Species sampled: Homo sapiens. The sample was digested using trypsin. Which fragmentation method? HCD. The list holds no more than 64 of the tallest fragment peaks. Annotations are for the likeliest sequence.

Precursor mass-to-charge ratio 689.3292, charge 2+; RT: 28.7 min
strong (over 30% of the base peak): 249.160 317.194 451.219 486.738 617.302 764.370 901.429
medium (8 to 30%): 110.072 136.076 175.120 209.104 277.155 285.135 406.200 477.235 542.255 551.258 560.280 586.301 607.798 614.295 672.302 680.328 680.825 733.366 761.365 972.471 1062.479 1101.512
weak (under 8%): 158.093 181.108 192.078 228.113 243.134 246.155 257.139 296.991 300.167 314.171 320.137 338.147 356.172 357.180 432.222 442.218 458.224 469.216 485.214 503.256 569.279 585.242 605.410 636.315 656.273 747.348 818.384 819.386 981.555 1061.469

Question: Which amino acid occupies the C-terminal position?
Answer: Arginine, i.e. R.

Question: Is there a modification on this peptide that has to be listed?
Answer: No, there is none to report.

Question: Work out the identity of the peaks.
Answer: [(764.370, "y8+"), (617.302, "y7+"), (451.219, "y9++"), (901.429, "y9+"), (249.160, "a2+"), (317.194, "y3+"), (486.738, "y10++"), (277.155, "b2+"), (1101.512, "y11+"), (972.471, "y10+"), (551.258, "y11++"), (586.301, "a5+"), (614.295, "b5+"), (136.076, "immonium Y"), (406.200, "b3+"), (607.798, "y12++"), (110.072, "immonium H"), (761.365, "b6+"), (542.255, "y11-H2O++"), (560.280, "y6+"), (209.104, "int(AH)"), (175.120, "y1+"), (680.825, "precursor-NH3++"), (285.135, "int(HF)"), (680.328, "precursor-H2O++"), (477.235, "b4+"), (733.366, "a6+"), (1061.469, "b10+"), (338.147, "int(EAH)"), (314.171, "int(LEA)"), (243.134, "int(LE)"), (356.172, "int(AHF)"), (747.348, "y8-NH3+"), (320.137, "int(EAH-H2O)"), (257.139, "int(HF-CO)"), (432.222, "y4+"), (181.108, "int(AH-CO)"), (818.384, "b7+"), (503.256, "y5+"), (246.155, "y2+"), (300.167, "y3-NH3+"), (442.218, "y9-H2O++"), (485.214, "int(EAHF)"), (158.093, "y1-NH3+")]

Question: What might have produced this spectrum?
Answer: YLEAHFGGADAAR (firm)

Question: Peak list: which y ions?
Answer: y1, y2, y3, y4, y5, y6, y7, y8, y9, y10, y11 and y12.

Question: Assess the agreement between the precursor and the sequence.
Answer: Calculated m/z: 689.3309; error: -2.5 ppm.

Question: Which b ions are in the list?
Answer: b2, b3, b4, b5, b6, b7 and b10.